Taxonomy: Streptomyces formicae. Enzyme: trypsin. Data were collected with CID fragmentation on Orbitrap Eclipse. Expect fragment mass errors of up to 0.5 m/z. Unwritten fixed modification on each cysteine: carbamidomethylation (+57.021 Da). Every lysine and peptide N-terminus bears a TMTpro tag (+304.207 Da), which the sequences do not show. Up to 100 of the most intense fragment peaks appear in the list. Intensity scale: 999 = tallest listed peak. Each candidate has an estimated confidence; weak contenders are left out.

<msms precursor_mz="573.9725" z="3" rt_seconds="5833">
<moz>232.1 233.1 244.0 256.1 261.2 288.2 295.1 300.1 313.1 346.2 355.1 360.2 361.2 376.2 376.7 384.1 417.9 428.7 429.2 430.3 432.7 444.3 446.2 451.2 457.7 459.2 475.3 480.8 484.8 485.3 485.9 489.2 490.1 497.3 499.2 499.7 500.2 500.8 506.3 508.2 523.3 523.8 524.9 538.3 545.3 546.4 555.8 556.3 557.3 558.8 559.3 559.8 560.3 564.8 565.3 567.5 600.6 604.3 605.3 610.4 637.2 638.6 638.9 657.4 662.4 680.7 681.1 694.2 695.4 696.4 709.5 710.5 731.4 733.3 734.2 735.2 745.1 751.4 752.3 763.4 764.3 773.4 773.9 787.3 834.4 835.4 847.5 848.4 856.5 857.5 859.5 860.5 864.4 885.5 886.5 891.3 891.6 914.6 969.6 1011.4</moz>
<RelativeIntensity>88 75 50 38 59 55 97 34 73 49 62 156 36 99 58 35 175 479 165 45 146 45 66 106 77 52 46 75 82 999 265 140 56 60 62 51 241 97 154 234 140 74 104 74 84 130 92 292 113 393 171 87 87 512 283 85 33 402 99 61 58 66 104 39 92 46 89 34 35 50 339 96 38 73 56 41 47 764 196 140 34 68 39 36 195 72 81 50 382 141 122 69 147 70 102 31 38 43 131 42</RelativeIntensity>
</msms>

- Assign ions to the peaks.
  232.1 [y2] | 360.2 [y3] | 361.2 [y3 13C] | 376.2 [b1 or y6++] | 428.7 [b5++] | 432.7 [y7++] | 485.3 [b6++] | 489.2 [y4] | 490.1 [y4 13C] | 506.3 [y8++] | 523.3 [b2] | 556.3 [y9++] | 558.8 [b7++] | 604.3 [y5] | 605.3 [y5 13C] | 610.4 [b3] | 681.1 [b9++] | 709.5 [b4] | 710.5 [b4 13C] | 751.4 [y6] | 752.3 [y6 13C] | 773.4 [b11++] | 856.5 [b5] | 857.5 [b5 13C] | 864.4 [y7] | 969.6 [b6] | 1011.4 [y8]

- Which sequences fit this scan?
  1. AFSVFLFDEQGR, probability 0.99

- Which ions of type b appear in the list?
  b2, b3, b4, b5, b6, b7, b9 and b11.

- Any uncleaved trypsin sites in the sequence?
  Missed sites: 0.

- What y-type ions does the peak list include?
  y2, y3, y4, y5, y6, y7, y8 and y9.